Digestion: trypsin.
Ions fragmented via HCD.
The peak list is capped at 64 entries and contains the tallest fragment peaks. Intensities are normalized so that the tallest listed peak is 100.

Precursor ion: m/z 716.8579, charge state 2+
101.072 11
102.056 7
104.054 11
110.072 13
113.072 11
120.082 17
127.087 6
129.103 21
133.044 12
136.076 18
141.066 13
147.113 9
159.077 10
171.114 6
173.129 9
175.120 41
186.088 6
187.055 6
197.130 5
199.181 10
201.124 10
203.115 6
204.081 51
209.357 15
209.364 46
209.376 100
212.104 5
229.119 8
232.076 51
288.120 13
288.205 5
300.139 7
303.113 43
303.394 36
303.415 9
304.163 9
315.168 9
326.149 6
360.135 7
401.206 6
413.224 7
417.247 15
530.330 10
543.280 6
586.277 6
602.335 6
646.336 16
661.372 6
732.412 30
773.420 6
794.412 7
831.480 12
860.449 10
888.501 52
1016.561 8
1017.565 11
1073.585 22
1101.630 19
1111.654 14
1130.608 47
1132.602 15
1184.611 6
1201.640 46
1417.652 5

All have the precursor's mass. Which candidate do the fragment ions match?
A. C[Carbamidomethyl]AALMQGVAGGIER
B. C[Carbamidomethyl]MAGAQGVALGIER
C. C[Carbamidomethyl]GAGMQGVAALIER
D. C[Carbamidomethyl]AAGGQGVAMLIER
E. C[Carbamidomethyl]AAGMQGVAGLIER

D.

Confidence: secure
Fragment annotation: y8 at 888.501 | a2 at 204.081 | b2 at 232.076 | y11 at 1130.608 | y12 at 1201.640 | b3 at 303.113 | y1 at 175.120 | y6 at 732.412 | y10 at 1073.585 | y3 at 417.247 | a1 at 133.044 | y7 at 831.480 | Q immonium at 101.072 | M immonium at 104.054 | y4 at 530.330 | y2 at 304.163 | y9 at 1016.561 | E immonium at 102.056 | b4 at 360.135 | y12-17 at 1184.611 | y5 at 661.372 | internal VA at 171.114 | internal GQ at 186.088